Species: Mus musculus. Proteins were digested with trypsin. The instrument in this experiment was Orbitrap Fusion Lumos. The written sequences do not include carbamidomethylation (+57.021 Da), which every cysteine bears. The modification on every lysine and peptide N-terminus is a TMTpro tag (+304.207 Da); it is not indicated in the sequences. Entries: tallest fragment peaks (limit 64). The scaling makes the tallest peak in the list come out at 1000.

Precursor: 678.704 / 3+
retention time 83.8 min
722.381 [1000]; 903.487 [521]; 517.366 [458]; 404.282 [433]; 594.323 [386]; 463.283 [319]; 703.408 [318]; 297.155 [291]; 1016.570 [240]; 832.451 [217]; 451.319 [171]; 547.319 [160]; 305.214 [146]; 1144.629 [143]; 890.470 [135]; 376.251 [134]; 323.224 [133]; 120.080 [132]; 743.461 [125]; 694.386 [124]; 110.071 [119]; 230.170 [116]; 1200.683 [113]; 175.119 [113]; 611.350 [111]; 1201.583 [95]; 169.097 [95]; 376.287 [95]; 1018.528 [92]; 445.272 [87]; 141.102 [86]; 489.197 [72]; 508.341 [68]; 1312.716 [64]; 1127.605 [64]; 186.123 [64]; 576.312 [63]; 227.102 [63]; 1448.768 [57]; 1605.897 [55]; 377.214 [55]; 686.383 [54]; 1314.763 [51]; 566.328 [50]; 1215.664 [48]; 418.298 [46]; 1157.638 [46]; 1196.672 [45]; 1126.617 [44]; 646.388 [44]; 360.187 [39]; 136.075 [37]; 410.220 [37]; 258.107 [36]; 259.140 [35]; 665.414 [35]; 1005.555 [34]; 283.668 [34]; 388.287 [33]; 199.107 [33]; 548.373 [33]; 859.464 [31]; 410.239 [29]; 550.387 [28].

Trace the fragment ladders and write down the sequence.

Precursor neutral mass is 2033.090 Da (m/z 678.704, charge state 3+).

y series, read from the C-terminus, beginning at water plus a proton (19.018):
y1 175.119: +156.101 = R
y3 377.214: +202.095 = a gap that fits A + M, or T + T (order open)
y5 547.319: +170.105 = a gap that fits A + V, or G + L/I (order open)
y6 646.388: +99.069 = V
y7 703.408: +57.020 = G
y8 832.451: +129.043 = E
y9 903.487: +71.036 = A
y10 1016.570: +113.083 = L/I
y11 1144.629: +128.059 = Q
y12 1215.664: +71.035 = A
y13 1312.716: +97.052 = P
MH+ - last y ion: 721.38 = a stretch that the mass alone does not identify

b-ion series, N-terminus onward, starting at 1.007 (a proton):
b1 376.251: +375.244 = A with the terminal +304.21
b2 463.283: +87.032 = S
b3 594.323: +131.040 = M
b4 722.381: +128.058 = Q
b6 890.470: +168.089 = a gap that fits A + P (order open)
b7 1018.528: +128.058 = Q

These steps get as far as ASMQPAQLAEGV[gap 170.105][gap 202.095]R, leaving the gaps open. Leu and Ile weigh the same, so both are written L.

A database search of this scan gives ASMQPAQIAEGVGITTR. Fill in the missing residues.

GI accounts for the 170.105 gap (calc. 170.106).
TT accounts for the 202.095 gap (calc. 202.095).
Peptide mass: 2033.090 Da (calculated).

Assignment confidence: firm
Peak labels: 141.102 -> int(PA-CO), 169.097 -> int(PA), 175.119 -> y_1, 258.107 -> int(AEG), 259.140 -> y_2-NH3, 297.155 -> int(QPA), 305.214 -> intact tag, 360.187 -> y_3-NH3, 376.251 -> b_1, 377.214 -> y_3, 410.239 -> int(PAQI), 445.272 -> b_2-H2O, 463.283 -> b_2, 547.319 -> y_5, 566.328 -> a_3, 576.312 -> b_3-H2O, 594.323 -> b_3, 646.388 -> y_6, 686.383 -> y_7-NH3, 694.386 -> a_4, 703.408 -> y_7, 722.381 -> b_4, 832.451 -> y_8, 890.470 -> b_6, 903.487 -> y_9, 1016.570 -> y_10, 1018.528 -> b_7, 1126.617 -> y_11-H2O, 1127.605 -> y_11-NH3, 1144.629 -> y_11, 1215.664 -> y_12, 1312.716 -> y_13